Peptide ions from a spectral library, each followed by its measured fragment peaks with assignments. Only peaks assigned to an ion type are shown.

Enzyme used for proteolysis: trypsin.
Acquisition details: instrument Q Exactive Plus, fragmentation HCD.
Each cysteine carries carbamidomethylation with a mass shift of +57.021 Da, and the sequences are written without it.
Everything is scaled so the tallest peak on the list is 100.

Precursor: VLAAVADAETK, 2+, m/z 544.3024
```
{84.045, 8%} imm(E-18)
{84.081, 28%} imm(K-17)
{86.097, 100%} imm(L/I)
{102.055, 9%} imm(E)
{129.102, 50%} y1-18
{130.086, 14%} y1-17
{147.113, 25%} y1
{185.165, 31%} a2
{213.159, 24%} b2
{242.150, 13%} int AAV
{248.160, 5%} y2
{284.196, 8%} b3
{377.204, 6%} y3
{448.241, 10%} y4
{563.265, 7%} y5
{634.303, 11%} y6
{733.370, 8%} y7
{875.442, 14%} y9
```
Assignment confidence: almost certain